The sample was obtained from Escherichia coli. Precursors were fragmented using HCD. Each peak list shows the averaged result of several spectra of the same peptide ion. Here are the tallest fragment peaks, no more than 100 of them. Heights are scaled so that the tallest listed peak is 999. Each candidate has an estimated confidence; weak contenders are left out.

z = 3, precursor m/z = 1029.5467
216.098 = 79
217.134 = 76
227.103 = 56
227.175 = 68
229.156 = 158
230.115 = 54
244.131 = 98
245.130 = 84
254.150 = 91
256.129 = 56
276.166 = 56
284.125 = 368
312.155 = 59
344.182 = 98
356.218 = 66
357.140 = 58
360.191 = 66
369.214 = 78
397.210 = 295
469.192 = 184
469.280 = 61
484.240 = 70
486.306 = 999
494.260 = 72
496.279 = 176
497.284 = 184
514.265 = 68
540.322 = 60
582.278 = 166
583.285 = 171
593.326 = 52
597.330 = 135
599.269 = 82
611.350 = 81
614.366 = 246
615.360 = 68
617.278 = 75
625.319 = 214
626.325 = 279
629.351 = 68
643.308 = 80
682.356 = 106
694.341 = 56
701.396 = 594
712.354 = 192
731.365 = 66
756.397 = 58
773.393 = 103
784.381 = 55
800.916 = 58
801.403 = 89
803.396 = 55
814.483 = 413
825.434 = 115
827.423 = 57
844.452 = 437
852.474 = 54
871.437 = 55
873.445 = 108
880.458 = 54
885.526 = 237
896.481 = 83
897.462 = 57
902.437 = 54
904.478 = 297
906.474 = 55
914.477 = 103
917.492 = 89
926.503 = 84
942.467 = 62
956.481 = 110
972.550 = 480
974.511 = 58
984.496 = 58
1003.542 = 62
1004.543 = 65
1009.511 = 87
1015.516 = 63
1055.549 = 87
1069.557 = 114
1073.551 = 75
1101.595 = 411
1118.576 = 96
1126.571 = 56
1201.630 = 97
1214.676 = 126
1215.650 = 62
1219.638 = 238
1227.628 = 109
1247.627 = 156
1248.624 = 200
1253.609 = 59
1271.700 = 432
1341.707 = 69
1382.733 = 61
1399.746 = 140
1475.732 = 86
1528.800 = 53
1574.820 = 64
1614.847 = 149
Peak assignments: 276.17 -> y2, 486.31 -> y4, 614.37 -> y5, 701.40 -> y6, 814.48 -> y7, 885.53 -> y8, 972.55 -> y9, 1101.60 -> y10, 1214.68 -> y11, 1271.70 -> y12, 1399.75 -> y13, 1528.80 -> y14, 369.21 -> b4, 1073.55 -> b10, 469.28 -> y4-NH3, 597.33 -> y5-NH3, 1382.73 -> y13-NH3, 756.40 -> y14-NH3++, 254.15 -> b3-H2O, 611.35 -> b6-H2O, 942.47 -> b9-H2O, 1055.55 -> b10-H2O, 1126.57 -> b11-H2O, 1227.63 -> b12-H2O, 615.36 -> y5 isotope
Potential peptides:
1) ASLPFISDELATLISQ[Deamidated]QGLESALSQPLTR [90%]
2) ASLPFISDELATLISQQ[Deamidated]GLESALSQPLTR [5%]
Modifications: deamidation on Q16
Formula: C136H224N34O47
Cleavages seen: 14 of 28